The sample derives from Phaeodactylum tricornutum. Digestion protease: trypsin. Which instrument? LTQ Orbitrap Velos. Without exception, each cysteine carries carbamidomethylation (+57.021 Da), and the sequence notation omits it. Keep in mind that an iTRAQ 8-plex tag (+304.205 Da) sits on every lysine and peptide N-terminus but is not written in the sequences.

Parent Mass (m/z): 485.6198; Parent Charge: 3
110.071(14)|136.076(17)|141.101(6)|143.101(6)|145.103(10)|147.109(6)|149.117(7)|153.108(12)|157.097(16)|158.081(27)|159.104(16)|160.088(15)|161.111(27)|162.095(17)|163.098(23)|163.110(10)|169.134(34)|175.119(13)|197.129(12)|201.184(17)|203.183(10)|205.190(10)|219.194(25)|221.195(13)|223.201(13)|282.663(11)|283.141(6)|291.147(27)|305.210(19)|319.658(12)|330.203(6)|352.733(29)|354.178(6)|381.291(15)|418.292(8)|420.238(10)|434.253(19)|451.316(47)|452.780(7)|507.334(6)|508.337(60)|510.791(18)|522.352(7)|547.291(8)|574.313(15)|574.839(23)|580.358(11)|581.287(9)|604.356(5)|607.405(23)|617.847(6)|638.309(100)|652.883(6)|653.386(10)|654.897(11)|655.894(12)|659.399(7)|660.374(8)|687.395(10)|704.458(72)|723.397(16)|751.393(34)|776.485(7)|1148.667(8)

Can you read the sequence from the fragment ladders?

Neutral mass 1453.838 Da (precursor m/z 485.6198, 3+).

y ladder, read from the C-terminal end, beginning with water plus a proton (19.018):
y1 451.316: +432.298 = K(+304.21)
y2 508.337: +57.021 = G
y3 607.405: +99.068 = V
y4 704.458: +97.053 = P
MH+ exceeds the last y ion by 750.39, corresponding to an unresolved gap

b ions, from the N-terminus, starting at a proton (1.007):
b1 434.253: +433.246 = maybe E, after taking off the terminal +304.21
b2 581.287: +147.034 = M(+15.99)
b3 638.309: +57.022 = G
b4 751.393: +113.084 = L/I

The steps fix [433.246 Da]M(ox)GLPVGK, where a mass stands for residues that they leave open. Each L may be isoleucine.

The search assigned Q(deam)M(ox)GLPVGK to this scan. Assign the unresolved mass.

(itraq8)-Q(deam) accounts for the 433.246 gap (calc. 433.248).
Whole peptide: calculated 1453.842 Da, measured 1453.838.

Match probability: 0.99
Peak labels:
305.210: tag ion
352.733: y4^2
434.253: b1
451.316: y1
508.337: y2
574.313: b3-64
581.287: b2
607.405: y3
638.309: b3
687.395: b4-64
704.458: y4
723.397: a4
751.393: b4